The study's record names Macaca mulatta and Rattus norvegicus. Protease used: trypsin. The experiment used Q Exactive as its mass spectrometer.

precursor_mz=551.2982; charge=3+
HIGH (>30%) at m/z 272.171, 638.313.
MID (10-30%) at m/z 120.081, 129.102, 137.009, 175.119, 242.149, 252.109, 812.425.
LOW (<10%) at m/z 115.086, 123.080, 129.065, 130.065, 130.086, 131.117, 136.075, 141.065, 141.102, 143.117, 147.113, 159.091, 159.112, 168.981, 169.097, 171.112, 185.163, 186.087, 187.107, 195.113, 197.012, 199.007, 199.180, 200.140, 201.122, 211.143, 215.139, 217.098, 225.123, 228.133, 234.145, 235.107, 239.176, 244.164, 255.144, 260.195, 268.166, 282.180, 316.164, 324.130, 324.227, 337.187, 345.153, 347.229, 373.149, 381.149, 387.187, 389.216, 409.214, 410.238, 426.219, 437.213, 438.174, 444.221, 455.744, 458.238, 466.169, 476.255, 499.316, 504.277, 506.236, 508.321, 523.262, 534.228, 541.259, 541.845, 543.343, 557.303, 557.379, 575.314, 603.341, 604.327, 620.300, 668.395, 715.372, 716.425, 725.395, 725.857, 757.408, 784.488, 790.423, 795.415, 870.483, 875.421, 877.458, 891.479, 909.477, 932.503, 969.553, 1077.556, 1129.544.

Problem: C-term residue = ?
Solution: Arginine, written R.

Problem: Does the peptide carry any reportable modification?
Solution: No, nothing to report.

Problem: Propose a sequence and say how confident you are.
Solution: IQFSVPAPPSQLDPR
Conf.: 0.99

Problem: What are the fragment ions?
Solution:
120.081,F immonium
175.119,y1+
225.123,b2-NH3+
242.149,b2+
255.144,y2-NH3+
268.166,internal VPA
272.171,y2+
389.216,b3+
458.238,b4-H2O+
541.259,internal PSQLD
557.303,b5-H2O+
575.314,b5+
638.313,internal PPSQLD
715.372,y6+
725.395,b7-H2O+
812.425,y7+
909.477,y8+